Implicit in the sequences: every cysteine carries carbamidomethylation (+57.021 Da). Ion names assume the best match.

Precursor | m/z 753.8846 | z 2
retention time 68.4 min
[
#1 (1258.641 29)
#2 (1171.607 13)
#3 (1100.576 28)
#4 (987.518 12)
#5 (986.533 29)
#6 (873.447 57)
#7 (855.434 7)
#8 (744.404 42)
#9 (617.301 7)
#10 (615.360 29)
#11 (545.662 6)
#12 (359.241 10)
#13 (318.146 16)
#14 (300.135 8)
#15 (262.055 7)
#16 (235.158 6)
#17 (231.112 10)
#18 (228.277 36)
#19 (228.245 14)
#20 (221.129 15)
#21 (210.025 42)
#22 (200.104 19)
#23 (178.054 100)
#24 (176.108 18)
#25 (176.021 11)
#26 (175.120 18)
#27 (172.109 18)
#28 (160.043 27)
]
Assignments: {"175.12": "y1 +R", "359.24": "y3 +AL", "615.36": "y6 +GAQ", "744.40": "y7 +E", "873.45": "y8 +E", "986.53": "y9 +L", "1100.58": "y10 +N", "1171.61": "y11 +A", "1258.64": "y12 +S", "855.43": "y8-H2O", "231.11": "b2-H2O", "318.15": "b3-H2O", "617.30": "b6-NH3", "221.13": "a2", "172.11": "int AQ-CO", "200.10": "int AQ"}
Call: FTSANLEEGAQALR
Conf.: 0.99
Elemental formula: C64H103N19O23; Theoretical neutral mass: 1505.7474 Da; Share of listed intensity explained: 55%; Bonds covered: 9 of 13; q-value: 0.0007; Measured neutral mass: 1505.755 Da

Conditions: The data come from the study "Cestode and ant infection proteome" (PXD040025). The sample was prepared from Temnothorax nylanderi. Protein cleavage by trypsin. Acquisition: HCD on Q Exactive HF.